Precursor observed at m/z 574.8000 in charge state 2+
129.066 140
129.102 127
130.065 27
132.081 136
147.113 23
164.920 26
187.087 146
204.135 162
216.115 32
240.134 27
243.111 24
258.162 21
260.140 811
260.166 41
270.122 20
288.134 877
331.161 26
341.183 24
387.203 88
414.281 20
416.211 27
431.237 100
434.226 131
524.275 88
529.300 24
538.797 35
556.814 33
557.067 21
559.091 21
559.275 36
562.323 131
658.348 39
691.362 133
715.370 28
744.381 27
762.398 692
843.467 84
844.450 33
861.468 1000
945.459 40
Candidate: TWVAEKTEGK
Confidence in the match: near certain, 99%
Next best: none in contention
Molecular formula: C51H81N13O17 | Bond coverage: 8 of 9 | Protein: Serpin B6 (SERPINB6, P35237) | Organism: Homo sapiens
Peaks accounted for:
y(1)-18	129.102
y(1)	147.113
y(2)	204.135
a(2)	260.140
b(2)-18	270.122
b(2)	288.134
b(3)	387.203
y(4)-18	416.211
y(8)^2+	431.237
y(4)	434.226
y(9)^2+	524.275
y(5)	562.323
y(6)	691.362
b(6)	715.370
y(7)-18	744.381
y(7)	762.398
y(8)-18	843.467
y(8)-17	844.450
y(8)	861.468
b(8)	945.459

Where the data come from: The sample originates from Homo sapiens. How were the ions fragmented? By HCD.